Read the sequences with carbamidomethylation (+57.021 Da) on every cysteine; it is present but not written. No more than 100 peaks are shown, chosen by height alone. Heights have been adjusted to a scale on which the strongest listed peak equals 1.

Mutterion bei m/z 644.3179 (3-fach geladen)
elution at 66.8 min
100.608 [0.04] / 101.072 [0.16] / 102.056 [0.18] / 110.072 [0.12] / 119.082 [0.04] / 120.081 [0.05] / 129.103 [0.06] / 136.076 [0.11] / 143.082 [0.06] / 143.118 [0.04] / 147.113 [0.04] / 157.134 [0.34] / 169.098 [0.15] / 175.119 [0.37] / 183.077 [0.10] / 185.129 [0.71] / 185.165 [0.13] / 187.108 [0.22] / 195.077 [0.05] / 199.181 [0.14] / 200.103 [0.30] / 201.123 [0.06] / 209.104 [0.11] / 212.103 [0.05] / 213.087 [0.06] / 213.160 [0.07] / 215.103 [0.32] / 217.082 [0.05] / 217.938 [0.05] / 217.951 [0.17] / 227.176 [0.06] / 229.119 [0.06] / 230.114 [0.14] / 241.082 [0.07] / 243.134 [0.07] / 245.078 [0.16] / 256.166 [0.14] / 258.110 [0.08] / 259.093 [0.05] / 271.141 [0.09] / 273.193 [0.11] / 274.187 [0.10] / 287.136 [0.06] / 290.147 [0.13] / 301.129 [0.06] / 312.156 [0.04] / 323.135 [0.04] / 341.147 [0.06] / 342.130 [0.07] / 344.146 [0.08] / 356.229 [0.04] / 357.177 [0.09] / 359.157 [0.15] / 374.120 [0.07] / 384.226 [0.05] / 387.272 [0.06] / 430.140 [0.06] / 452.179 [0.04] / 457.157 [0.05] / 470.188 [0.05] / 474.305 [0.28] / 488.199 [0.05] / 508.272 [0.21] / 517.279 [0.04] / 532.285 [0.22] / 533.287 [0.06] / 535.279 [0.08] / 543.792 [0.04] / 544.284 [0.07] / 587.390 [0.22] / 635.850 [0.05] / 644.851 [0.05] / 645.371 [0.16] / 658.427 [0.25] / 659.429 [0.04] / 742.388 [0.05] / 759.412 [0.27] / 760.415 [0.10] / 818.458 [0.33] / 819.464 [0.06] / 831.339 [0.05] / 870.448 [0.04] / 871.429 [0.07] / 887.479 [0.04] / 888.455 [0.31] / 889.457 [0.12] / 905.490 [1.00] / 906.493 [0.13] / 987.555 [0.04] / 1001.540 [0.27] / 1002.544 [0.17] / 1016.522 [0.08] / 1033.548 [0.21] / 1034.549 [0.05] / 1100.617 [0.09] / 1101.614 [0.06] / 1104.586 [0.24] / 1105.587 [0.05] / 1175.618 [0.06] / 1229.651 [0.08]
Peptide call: VDEETQEVLENLK(+114.04)DR 0.99
Modified residues: a diglycine remnant of ubiquitin on K13; Monoisotopic mass: 1929.9280 Da; Bond coverage: 10 of 14; Source protein: 45 kDa calcium-binding protein (SDF4, Q9BRK5); Residues: 189-203; Order not shown by the fragments: V1-D2, E4-Q6, N11-L12
Assigned peaks: 101.07 -> imm(Q) | 102.06 -> imm(E) | 175.12 -> y1 | 187.11 -> a2 | 215.10 -> b2 | 290.15 -> y2 | 341.15 -> ETQ-18 internal | 344.15 -> b3 | 357.18 -> QEV internal | 359.16 -> ETQ internal | 374.12 -> DEE internal | 488.20 -> EETQ internal | 532.29 -> y3 | 533.29 -> y3 M+1 | 742.39 -> y5-17 | 759.41 -> y5 | 760.42 -> y5 M+1 | 831.34 -> b7 | 870.45 -> y6-18 | 871.43 -> y6-17 | 888.46 -> y6 | 889.46 -> y6 M+1 | 1001.54 -> y7 | 1002.54 -> y7 M+1 | 1100.62 -> y8 | 1101.61 -> y8 M+1 | 1229.65 -> y9
Probable second peptide in the scan: LAAQSCALSLVR/2 at m/z 644.86, with 185.13 -> b2 | 256.17 -> b3 | 274.19 -> y2 | 384.23 -> b4 | 387.27 -> y3 | 474.31 -> y4 | 587.39 -> y5 | 658.43 -> y6 | 818.46 -> y7 | 905.49 -> y8 | 1033.55 -> y9 | 1104.59 -> y10 | 1175.62 -> y11

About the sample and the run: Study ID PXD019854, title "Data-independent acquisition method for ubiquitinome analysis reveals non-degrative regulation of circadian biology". The origin of the sample is Homo sapiens. Conditions of this sample: strain: U2OS; material: cells; treatment: MG132 (proteasome inhibitor); dose: 10 µM; time: 4 h; medium: DMEM with 10% fetal bovine serum; extract: diGly (K-ε-GG) antibody enrichment; fraction: pool P1. Protease: trypsin. Acquisition: HCD on Q Exactive.